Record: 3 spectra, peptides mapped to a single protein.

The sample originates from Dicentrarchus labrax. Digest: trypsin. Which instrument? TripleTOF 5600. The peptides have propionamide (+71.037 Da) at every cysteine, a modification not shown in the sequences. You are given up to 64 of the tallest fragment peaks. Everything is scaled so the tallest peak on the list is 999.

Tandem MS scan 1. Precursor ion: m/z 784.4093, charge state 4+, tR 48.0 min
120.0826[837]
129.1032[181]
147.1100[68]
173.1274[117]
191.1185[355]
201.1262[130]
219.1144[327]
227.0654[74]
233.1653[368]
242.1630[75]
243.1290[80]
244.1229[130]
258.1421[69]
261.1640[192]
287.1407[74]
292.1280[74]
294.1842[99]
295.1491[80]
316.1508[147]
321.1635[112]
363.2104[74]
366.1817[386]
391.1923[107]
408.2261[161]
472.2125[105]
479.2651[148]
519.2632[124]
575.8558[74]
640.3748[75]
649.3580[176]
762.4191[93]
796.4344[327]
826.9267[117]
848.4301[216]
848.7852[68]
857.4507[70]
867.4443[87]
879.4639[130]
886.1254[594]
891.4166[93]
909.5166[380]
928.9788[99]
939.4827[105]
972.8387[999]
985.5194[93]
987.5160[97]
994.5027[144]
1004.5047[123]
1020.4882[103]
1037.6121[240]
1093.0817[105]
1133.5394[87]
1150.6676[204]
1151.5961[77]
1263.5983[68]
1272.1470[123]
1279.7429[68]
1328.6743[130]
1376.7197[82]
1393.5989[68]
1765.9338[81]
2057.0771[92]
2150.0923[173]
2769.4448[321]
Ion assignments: 120.0826 immonium F, 129.1032 y(1)-H2O, 147.1100 y(1), 191.1185 a(2), 219.1144 b(2), 292.1280 int. SGF, 294.1842 y(2), 366.1817 b(3), 391.1923 y(3)-NH3, 408.2261 y(3), 479.2651 b(4), 519.2632 y(4)-NH3, 575.8558 y(9)++, 640.3748 y(10)++, 649.3580 y(5), 762.4191 y(12)++, 796.4344 y(6), 826.9267 y(13)++, 848.4301 y(21)+++, 886.1254 y(22)+++, 909.5166 y(7), 972.8387 y(24)+++, 985.5194 y(16)++, 1037.6121 y(8), 1093.0817 y(18)++, 1272.1470 y(21)++, 1279.7429 y(10), 1328.6743 y(22)++, 1376.7197 y(23)-NH3++, 1765.9338 y(14), 2057.0771 y(17), 2769.4448 y(23)
Proposed peptide: AFFIIDQDKSGFIEEDELKLFLQNFK - 99%

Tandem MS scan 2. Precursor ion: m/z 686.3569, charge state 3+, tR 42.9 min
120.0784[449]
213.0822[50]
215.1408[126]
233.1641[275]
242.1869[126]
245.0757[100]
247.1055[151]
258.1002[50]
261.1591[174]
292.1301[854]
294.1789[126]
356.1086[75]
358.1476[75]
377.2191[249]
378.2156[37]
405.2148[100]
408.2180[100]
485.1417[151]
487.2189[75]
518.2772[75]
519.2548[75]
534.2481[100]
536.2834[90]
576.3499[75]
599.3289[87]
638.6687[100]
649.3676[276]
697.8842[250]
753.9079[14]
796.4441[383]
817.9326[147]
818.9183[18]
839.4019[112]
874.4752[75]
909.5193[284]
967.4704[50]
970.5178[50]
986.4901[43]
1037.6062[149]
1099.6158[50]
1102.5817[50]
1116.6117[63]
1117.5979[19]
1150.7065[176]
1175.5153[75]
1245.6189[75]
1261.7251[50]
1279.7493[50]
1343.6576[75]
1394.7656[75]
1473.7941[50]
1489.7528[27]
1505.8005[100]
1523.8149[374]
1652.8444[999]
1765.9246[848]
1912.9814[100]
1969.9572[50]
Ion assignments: 120.0784 immonium F, 233.1641 int. FI-CO, 242.1869 int. LK, 245.0757 int. ED, 261.1591 int. FI, 292.1301 b(3), 294.1789 y(2), 377.2191 a(4), 405.2148 b(4), 408.2180 y(3), 519.2548 y(4)-NH3, 534.2481 b(5), 536.2834 y(4), 649.3676 y(5), 697.8842 y(11)++, 753.9079 y(12)-NH3++, 796.4441 y(6), 817.9326 y(13)-H2O++, 874.4752 y(14)-H2O++, 909.5193 y(7), 1037.6062 y(8), 1150.7065 y(9), 1261.7251 y(10)-H2O, 1279.7493 y(10), 1394.7656 y(11), 1505.8005 y(12)-H2O, 1523.8149 y(12), 1652.8444 y(13), 1765.9246 y(14), 1912.9814 y(15)
Proposed peptide: SGFIEEDELKLFLQNFK - 99%

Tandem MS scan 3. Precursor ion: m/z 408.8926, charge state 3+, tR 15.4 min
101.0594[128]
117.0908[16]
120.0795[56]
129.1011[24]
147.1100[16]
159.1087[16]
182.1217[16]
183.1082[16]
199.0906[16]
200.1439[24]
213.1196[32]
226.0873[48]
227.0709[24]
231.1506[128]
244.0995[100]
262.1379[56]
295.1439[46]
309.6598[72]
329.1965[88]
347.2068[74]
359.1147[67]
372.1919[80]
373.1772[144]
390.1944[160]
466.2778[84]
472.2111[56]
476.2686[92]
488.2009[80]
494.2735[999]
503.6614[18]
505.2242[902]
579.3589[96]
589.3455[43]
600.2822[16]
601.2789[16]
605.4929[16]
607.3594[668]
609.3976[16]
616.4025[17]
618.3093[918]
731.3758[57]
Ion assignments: 120.0795 immonium F, 129.1011 y(1)-H2O, 147.1100 y(1), 262.1379 y(2), 295.1439 int. FF, 309.6598 y(5)++, 329.1965 b(3)-H2O, 347.2068 b(3), 372.1919 y(3)-H2O, 373.1772 y(3)-NH3, 390.1944 y(3), 466.2778 a(4), 476.2686 b(4)-H2O, 488.2009 y(4)-NH3, 494.2735 b(4), 505.2242 y(4), 589.3455 b(5)-H2O, 601.2789 y(5)-NH3, 607.3594 b(5), 618.3093 y(5)
Proposed peptide: KAFFIIDQDK - 99%

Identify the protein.
Parvalbumin (LOC127356073, A0A8C4DZQ1).

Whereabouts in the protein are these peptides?
KAFFIIDQDK (46-55), AFFIIDQDKSGFIEEDELKLFLQNFK (47-72), SGFIEEDELKLFLQNFK (56-72).

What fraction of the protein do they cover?
They cover 27 of 127 residues (21%).